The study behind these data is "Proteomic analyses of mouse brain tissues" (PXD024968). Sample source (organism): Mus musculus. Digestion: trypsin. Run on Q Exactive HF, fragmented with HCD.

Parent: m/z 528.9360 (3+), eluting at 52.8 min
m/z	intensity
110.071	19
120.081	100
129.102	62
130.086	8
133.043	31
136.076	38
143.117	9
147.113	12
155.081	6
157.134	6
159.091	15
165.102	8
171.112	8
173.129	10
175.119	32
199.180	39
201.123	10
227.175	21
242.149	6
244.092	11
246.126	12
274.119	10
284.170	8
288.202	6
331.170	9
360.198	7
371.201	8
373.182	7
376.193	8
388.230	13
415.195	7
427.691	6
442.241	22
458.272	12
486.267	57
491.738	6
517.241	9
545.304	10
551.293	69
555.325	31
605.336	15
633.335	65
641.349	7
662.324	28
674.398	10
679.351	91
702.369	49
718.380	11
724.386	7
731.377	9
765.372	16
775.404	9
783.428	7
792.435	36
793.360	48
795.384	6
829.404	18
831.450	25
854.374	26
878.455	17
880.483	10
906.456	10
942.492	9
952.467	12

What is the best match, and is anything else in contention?
RESIFC(+57.02)IQYNVR (99%)

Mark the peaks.
120.081,immonium F
679.351,y5
551.293,y4
633.335,b5
486.267,b4
793.360,b6
136.076,immonium Y
792.435,y6
175.119,y1
133.043,immonium C(cam)
662.324,y5-NH3
878.455,a7
765.372,a6
605.336,a5
388.230,y3
952.467,y7
246.126,int(C(+57.02)I-CO)
458.272,a4
173.129,int(SI-CO)
274.119,int(C(+57.02)I)
201.123,int(SI)
906.456,b7
775.404,y6-NH3
371.201,y3-NH3
373.182,b3
242.149,int(IQ)

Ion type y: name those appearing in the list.
y1, y3, y4, y5, y6 and y7.